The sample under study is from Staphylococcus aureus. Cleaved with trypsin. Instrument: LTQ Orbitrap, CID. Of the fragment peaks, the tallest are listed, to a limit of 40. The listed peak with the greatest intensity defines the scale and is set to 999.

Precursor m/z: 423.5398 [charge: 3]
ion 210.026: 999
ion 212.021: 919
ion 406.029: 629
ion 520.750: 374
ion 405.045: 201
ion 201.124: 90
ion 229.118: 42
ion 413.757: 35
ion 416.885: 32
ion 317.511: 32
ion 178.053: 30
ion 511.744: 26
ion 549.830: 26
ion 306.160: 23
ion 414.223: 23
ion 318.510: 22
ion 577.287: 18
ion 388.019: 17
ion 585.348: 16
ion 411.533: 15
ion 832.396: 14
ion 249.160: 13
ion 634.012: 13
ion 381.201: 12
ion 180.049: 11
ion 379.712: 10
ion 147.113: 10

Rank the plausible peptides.
DIAHPINSDMR
P(correct): 99%

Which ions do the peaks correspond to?
y9^2 = 520.750, a2 = 201.124, b2 = 229.118, y9-H2O^2 = 511.744, y2 = 306.160, y10^2 = 577.287, y7 = 832.396, b7^2 = 381.201

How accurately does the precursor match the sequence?
Against the calculated m/z of 423.5399, the error is -0.3 ppm.